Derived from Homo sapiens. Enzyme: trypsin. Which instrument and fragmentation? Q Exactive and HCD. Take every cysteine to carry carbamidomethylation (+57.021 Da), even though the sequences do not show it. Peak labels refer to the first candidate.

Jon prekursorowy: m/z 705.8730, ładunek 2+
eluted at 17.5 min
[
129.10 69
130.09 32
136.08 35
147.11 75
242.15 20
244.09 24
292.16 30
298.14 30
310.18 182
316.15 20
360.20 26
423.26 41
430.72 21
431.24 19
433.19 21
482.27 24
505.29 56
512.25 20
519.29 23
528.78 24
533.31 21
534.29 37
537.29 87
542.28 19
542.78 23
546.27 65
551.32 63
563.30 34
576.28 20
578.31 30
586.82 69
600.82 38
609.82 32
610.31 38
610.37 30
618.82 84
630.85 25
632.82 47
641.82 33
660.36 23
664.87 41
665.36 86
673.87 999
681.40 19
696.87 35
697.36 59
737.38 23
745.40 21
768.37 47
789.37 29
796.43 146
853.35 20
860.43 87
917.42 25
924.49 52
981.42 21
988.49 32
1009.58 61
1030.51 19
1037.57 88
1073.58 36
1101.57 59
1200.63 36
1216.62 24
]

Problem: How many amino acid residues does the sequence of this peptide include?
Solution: The peptide has 11 residues.

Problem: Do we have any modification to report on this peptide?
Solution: Yes, record oxidation on M2.

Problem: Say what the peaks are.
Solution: 673.87 -> precursor-CH4SO(2+); 310.18 -> y(2); 796.43 -> b(7)-CH4SO; 1037.57 -> b(9)-CH4SO; 860.43 -> b(7); 618.82 -> y(10)-H2O(2+); 147.11 -> y(1); 129.10 -> y(1)-H2O; 546.27 -> b(4); 1101.57 -> b(9); 697.36 -> precursor-NH3(2+); 924.49 -> b(8)-CH4SO; 632.82 -> b(10)(2+); 423.26 -> y(3); 534.29 -> y(4)-NH3; 1200.63 -> b(10)-CH4SO; 1073.58 -> a(9); 136.08 -> imm. Y; 696.87 -> precursor-H2O(2+); 130.09 -> y(1)-NH3; 988.49 -> b(8); 292.16 -> y(2)-H2O; 610.37 -> b(5)-CH4SO; 482.27 -> b(4)-CH4SO; 737.38 -> y(6); 542.78 -> b(9)-NH3(2+); 430.72 -> b(7)(2+); 433.19 -> b(3); 745.40 -> b(6); 533.31 -> y(4)-H2O; 681.40 -> b(6)-CH4SO; 542.28 -> b(9)-H2O(2+)

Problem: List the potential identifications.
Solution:
1) RM[+15.9949]ELKADQLYK (prob. 99%)

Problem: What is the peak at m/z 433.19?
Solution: The identity of the m/z 433.19 peak is b(3): the first 3 residues (RME), charge 1+.

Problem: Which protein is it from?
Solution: Pyruvate dehydrogenase E1 component subunit alpha, somatic form, mitochondrial (PDHA1, P08559), residues 73 to 83; it is shared, with other genes numbering 1.